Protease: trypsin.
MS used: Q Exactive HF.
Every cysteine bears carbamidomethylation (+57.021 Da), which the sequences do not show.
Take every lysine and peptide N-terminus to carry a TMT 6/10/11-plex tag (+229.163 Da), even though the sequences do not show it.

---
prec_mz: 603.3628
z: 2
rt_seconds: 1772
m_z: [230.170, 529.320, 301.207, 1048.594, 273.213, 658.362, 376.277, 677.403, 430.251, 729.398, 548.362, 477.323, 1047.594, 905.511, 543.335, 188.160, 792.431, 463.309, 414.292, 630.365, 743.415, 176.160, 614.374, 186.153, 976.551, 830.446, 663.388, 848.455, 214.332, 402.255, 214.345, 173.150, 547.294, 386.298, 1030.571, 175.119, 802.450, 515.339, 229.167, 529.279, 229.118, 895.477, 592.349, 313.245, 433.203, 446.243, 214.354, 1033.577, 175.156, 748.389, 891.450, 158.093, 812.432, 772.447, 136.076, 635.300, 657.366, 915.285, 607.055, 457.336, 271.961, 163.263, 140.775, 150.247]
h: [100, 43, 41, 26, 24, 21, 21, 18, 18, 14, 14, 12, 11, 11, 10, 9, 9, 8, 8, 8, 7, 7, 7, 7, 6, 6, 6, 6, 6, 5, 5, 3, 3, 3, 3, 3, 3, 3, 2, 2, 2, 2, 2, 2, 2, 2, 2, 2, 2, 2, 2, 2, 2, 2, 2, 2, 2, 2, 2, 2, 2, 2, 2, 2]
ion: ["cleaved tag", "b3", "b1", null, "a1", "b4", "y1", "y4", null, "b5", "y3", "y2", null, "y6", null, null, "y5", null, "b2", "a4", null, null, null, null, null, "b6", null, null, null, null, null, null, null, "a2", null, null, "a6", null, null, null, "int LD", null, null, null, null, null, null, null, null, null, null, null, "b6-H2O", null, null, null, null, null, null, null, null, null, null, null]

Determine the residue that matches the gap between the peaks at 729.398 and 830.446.
Subtraction gives 101.048, which matches the residue mass of threonine (T) (101.048).

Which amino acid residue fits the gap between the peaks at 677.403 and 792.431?
For a gap of 115.028, the match is aspartate (D), with residue mass 115.027.

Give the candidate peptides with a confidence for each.
ALDEATK (prob. 85%)